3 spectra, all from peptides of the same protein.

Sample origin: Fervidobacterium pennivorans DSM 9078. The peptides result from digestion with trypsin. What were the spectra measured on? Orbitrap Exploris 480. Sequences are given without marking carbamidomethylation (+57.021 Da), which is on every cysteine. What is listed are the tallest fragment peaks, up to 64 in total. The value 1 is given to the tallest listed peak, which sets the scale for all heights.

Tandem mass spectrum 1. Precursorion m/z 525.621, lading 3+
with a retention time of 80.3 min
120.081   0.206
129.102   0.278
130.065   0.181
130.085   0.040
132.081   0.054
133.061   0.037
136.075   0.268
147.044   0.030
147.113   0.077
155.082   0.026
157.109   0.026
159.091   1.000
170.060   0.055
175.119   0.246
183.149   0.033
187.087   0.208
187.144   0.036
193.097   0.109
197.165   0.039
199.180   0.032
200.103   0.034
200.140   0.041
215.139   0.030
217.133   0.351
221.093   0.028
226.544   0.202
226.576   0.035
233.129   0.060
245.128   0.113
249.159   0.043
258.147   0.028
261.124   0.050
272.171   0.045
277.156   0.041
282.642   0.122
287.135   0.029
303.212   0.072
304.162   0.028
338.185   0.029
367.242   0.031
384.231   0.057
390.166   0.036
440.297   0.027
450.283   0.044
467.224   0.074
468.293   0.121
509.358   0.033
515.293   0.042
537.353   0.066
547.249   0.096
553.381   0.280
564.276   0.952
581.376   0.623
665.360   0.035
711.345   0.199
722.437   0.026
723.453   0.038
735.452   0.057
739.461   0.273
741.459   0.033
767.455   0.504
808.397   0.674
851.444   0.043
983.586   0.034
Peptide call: RPITLWPFPYER
Probability correct: 0.99
Assigned peaks: imm. W (159.091), y_4 (564.276), y_6 (808.397), b_5 (581.376), b_6 (767.455), internal PF-CO (217.133), a_5 (553.381), a_6 (739.461), imm. Y (136.075), y_1 (175.119), imm. F (120.081), y_5 (711.345), y_4²⁺ (282.642), b_4 (468.293), internal PF (245.128), y_4-NH3 (547.249), y_3 (467.224), internal PY-CO (233.129), b_6²⁺ (384.231), internal PY (261.124), b_4-H2O (450.283), internal IT-CO (187.144), internal PYE (390.166), b_3 (367.242), internal IT (215.139), y_2-NH3 (287.135), y_2 (304.162), a_4 (440.297), y_1-H2O (157.109)

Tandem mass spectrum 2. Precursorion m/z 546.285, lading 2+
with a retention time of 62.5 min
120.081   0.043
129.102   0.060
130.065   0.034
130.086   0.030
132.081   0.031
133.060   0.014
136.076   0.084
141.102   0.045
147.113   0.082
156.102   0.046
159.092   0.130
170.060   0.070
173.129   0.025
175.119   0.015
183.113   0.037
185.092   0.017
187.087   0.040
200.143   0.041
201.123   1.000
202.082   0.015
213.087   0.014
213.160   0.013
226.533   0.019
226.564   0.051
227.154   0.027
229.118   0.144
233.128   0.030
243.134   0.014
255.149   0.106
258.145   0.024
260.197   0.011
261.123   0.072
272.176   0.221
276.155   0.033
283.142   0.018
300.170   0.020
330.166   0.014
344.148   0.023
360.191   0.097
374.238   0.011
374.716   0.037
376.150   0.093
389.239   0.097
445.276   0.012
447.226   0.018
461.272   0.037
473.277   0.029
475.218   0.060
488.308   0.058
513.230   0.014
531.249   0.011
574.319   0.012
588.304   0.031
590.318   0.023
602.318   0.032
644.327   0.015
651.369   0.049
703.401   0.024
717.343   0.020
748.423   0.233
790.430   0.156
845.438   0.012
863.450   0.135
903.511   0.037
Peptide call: DIDPYVLEK
Probability correct: 0.99
Assigned peaks: a_2 (201.123), y_6 (748.423), b_2 (229.118), y_7 (863.450), y_3 (389.239), internal PYV (360.191), internal DPY (376.150), imm. Y (136.076), y_1 (147.113), internal PY (261.123), y_1-H2O (129.102), internal DPYV (475.218), y_4 (488.308), y_5 (651.369), y_6²⁺ (374.716), y_2 (276.155), internal PYVLE (602.318), internal PY-CO (233.128), y_1-NH3 (130.086), internal PYVL (473.277), y_2-H2O (258.145), b_3 (344.148), internal DP-CO (185.092), internal DP (213.087), internal LE (243.134), internal VL (213.160), y_7-H2O (845.438)

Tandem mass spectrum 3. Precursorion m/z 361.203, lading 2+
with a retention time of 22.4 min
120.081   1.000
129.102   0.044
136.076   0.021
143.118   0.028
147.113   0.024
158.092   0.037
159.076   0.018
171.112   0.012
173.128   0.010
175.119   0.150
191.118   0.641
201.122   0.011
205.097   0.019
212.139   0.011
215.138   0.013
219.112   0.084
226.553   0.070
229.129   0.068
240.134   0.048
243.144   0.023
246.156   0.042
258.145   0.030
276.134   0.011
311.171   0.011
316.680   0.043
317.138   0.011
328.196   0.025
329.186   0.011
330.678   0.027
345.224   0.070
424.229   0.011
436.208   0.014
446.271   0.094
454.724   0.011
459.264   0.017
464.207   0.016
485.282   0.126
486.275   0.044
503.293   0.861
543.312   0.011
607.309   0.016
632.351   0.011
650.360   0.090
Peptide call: AFGTVAR
Probability correct: 0.99
Assigned peaks: imm. F (120.081), y_5 (503.293), a_2 (191.118), y_1 (175.119), y_5-H2O (485.282), y_4 (446.271), y_6 (650.360), b_2 (219.112), y_3 (345.224), y_2-NH3 (229.129), internal GTV-H2O (240.134), y_6-H2O²⁺ (316.680), y_2 (246.156), y_1-NH3 (158.092), internal GTV (258.145), internal VA-CO (143.118), y_3-NH3 (328.196), y_5-H2O²⁺ (243.144), internal FG (205.097), internal GT (159.076), internal VA (171.112), internal TV (201.122), y_6-H2O (632.351), b_3 (276.134), internal TV-CO (173.128)

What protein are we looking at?
2-oxoacid:ferredoxin oxidoreductase, alpha subunit (Ferpe_0349, H9UAE7).

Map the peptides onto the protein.
DIDPYVLEK (214-222), AFGTVAR (255-261), RPITLWPFPYER (281-292).

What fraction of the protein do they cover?
28 of 353 residues covered (8%).